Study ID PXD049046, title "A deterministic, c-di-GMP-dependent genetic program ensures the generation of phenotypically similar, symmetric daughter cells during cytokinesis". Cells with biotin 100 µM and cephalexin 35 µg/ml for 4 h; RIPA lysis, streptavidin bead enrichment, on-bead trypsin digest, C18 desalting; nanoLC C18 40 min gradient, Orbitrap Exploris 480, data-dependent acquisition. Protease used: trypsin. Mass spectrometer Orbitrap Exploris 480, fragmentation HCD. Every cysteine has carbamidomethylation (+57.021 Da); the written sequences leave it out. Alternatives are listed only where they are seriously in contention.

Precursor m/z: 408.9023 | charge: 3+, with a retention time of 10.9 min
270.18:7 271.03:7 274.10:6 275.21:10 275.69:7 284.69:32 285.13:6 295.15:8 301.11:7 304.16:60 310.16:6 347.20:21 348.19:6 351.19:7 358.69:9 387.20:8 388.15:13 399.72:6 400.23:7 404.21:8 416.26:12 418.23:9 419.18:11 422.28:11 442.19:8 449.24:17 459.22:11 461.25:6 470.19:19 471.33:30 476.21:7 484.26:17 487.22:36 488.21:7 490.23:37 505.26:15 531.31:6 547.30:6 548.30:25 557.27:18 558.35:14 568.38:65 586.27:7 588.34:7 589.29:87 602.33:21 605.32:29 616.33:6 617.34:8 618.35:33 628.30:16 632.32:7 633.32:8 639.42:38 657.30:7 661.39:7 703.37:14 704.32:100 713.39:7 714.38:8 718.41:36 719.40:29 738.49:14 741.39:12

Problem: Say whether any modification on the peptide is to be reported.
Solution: Negative.

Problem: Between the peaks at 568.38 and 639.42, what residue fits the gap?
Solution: A residue mass of 71.04, that of alanine (A), matches the observed gap of 71.04.

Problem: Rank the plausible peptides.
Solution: SGENVVAPPVKK
Est. probability: 0.99

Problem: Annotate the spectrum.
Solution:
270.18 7 int. VVA
271.03 7 unknown
274.10 6 b3
275.21 10 y2
275.69 7 unknown
284.69 32 y5++
285.13 6 unknown
295.15 8 unknown
301.11 7 int. GEN
304.16 60 unknown
310.16 6 unknown
347.20 21 unknown
348.19 6 unknown
351.19 7 unknown
358.69 9 unknown
387.20 8 unknown
388.15 13 b4
399.72 6 unknown
400.23 7 unknown
404.21 8 unknown
416.26 12 unknown
418.23 9 unknown
419.18 11 unknown
422.28 11 int. PPVK
442.19 8 unknown
449.24 17 unknown
459.22 11 a5
461.25 6 unknown
470.19 19 b5-NH3
471.33 30 y4
476.21 7 unknown
484.26 17 unknown
487.22 36 b5
488.21 7 unknown
490.23 37 unknown
505.26 15 unknown
531.31 6 unknown
547.30 6 unknown
548.30 25 unknown
557.27 18 unknown
558.35 14 unknown
568.38 65 y5
586.27 7 unknown
588.34 7 unknown
589.29 87 unknown
602.33 21 unknown
605.32 29 unknown
616.33 6 unknown
617.34 8 unknown
618.35 33 unknown
628.30 16 unknown
632.32 7 unknown
633.32 8 unknown
639.42 38 y6
657.30 7 unknown
661.39 7 unknown
703.37 14 unknown
704.32 100 unknown
713.39 7 unknown
714.38 8 unknown
718.41 36 unknown
719.40 29 unknown
738.49 14 y7
741.39 12 unknown

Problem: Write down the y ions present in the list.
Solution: y2, y4, y5, y6 and y7.

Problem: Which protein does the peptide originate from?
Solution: Uncharacterized protein (BHS09_22540, A0AAE6G280), residues 18 to 29.